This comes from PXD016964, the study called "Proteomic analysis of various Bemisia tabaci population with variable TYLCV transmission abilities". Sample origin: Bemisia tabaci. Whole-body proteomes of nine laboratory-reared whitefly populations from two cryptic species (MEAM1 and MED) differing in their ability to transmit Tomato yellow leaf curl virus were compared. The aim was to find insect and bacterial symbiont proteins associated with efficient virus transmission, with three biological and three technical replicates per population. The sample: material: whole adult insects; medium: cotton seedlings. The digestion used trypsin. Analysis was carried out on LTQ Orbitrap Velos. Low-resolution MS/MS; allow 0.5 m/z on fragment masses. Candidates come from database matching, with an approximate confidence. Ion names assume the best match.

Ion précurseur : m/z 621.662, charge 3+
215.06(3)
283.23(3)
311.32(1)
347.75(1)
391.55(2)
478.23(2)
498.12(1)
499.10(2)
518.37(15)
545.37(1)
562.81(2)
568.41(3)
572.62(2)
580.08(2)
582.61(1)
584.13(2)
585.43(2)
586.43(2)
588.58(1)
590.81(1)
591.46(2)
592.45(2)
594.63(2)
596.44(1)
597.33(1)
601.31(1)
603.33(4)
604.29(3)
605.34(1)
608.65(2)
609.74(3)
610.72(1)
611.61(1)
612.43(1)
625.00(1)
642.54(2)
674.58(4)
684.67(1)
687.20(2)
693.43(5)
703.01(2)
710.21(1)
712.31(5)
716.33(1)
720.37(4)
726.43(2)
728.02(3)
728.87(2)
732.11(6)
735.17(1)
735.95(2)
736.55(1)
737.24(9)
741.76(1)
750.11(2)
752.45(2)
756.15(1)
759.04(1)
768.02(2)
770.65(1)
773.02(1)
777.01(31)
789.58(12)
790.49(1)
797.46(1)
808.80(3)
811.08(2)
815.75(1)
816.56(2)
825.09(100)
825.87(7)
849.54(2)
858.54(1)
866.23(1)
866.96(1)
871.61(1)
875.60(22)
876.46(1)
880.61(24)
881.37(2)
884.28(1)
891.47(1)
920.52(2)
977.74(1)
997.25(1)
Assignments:
215.06  b2
568.41  y10++
591.46  y5
674.58  y12++
693.43  b13++
720.37  y6
732.11  y13++
737.24  b14++
789.58  y14++
825.09  y15++
849.54  y7
875.60  y16++
Possible identities:
#1 LTADDVLSKAEELSFPK [99%]
Molecular formula: C83H135N19O29
Calculated monoisotopic mass: 1861.9673 Da
Share of listed intensity explained: 48%
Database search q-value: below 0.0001
From protein: Pyruvate carboxylase (BEMITA_LOCUS11534, A0A7S5HG27)
Position in protein: 939-955
Neutral mass: 1861.964 Da